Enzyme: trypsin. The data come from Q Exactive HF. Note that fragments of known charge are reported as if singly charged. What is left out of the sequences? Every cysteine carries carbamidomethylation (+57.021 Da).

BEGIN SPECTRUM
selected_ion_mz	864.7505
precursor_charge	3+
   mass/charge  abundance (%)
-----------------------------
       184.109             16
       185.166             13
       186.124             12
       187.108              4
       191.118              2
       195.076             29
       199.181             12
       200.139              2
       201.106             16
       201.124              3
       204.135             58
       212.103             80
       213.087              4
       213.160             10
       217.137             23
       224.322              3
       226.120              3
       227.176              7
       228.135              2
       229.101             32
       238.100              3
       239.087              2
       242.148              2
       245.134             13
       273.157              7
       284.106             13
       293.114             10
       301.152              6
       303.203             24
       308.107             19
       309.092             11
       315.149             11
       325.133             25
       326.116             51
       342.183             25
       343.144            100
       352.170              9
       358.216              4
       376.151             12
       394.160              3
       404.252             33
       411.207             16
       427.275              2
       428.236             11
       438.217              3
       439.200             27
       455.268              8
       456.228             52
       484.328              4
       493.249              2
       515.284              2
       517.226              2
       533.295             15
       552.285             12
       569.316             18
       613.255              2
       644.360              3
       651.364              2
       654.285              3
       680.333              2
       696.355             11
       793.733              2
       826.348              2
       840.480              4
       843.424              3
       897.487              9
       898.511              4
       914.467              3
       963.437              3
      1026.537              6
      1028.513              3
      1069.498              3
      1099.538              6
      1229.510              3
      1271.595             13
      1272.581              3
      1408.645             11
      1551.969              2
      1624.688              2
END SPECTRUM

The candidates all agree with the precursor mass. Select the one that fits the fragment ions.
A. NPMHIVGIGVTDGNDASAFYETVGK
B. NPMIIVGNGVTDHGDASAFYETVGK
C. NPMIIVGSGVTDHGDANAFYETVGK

Answer: C (NPMIIVGSGVTDHGDANAFYETVGK). Looking at matched b and y ions, we get 9 for A, 11 for B and 15 for C.

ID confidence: very strong, 99%
Peak annotations: 343.144 -> b3 | 212.103 -> b2 | 204.135 -> y2 | 456.228 -> b4 | 326.116 -> b3-NH3 | 404.252 -> y4 | 229.101 -> int. PM | 195.076 -> b2-NH3 | 439.200 -> b4-NH3 | 342.183 -> int. PMI | 325.133 -> b3-H2O | 303.203 -> y3 | 217.137 -> int. MI-CO | 569.316 -> b5 | 184.109 -> a2 | 201.106 -> int. PM-CO | 533.295 -> y5 | 185.166 -> int. IV-CO | 1271.595 -> y12 | 245.134 -> int. MI | 199.181 -> int. II-CO | 186.124 -> y2-H2O | 552.285 -> b5-NH3 | 376.151 -> int. YET-H2O | 696.355 -> y6 | 428.236 -> a4 | 315.149 -> a3 | 1408.645 -> y13 | 213.160 -> int. IV | 293.114 -> int. YE | 455.268 -> int. PMII | 227.176 -> int. II | 301.152 -> int. VGSG | 1099.538 -> y10 | 358.216 -> int. MII | 187.108 -> y2-NH3 | 843.424 -> y7 | 438.217 -> b4-H2O | 914.467 -> y8 | 201.124 -> int. VT | 394.160 -> int. YET | 1028.513 -> y9 | 515.284 -> y5-H2O | 651.364 -> b6-NH3